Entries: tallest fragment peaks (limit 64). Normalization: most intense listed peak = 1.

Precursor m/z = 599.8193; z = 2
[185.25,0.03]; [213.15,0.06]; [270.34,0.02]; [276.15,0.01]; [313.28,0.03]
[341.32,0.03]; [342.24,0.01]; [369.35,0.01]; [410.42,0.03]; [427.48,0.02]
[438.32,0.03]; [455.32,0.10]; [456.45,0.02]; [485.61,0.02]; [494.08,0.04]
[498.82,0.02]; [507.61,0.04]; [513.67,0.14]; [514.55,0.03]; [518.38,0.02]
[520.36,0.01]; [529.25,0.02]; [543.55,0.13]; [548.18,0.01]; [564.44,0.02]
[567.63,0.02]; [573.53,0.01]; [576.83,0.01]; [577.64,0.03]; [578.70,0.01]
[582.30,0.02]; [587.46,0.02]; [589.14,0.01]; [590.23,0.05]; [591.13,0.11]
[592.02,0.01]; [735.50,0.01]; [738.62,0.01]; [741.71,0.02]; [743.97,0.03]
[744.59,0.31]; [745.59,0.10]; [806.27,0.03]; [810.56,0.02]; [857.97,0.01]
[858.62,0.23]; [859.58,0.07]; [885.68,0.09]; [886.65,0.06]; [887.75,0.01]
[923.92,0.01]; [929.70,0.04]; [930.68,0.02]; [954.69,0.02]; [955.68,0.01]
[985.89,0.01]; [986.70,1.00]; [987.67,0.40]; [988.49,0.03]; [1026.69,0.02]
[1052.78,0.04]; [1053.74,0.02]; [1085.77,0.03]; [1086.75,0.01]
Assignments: 744.59 y6, 858.62 y7 +N, 929.70 y8 +A, 986.70 y9 +G, 494.08 y9(2+), 1085.77 y10 +V, 543.55 y10(2+), 270.34 b3 +IVG, 341.32 b4 +A, 455.32 b5 +N, 1052.78 b10, 438.32 b5-NH3, 185.25 a2, 313.28 a4, 591.13 precursor-H2O(2+), 456.45 b5 isotope, 745.59 y6 isotope, 859.58 y7 isotope, 930.68 y8 isotope, 987.67 y9 isotope, 1053.74 b10 isotope, 1086.75 y10 isotope
Ranked matches: {"IVGANPEELEK": 0.99}
Molecular formula: C52H87N13O19
Monoisotopic mass: 1197.6241 Da
Error: -0.1 ppm
Bonds covered: 6 of 10
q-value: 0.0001
Neutral mass: 1197.624 Da
Order not shown by the fragments: P6-E10

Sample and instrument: Species sampled: Selaginella moellendorffii. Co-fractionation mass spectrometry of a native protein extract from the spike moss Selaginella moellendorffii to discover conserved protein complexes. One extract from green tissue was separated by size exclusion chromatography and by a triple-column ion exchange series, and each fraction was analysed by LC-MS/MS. The sample: run type: fraction series; material: green tissue; extract: native protein extract, size exclusion chromatography; fraction: SEC fraction 26. The protein sample was treated with trypsin for digestion. Note that the instrument was Orbitrap Fusion Lumos. The fragment scans are low resolution (about ±0.5 m/z).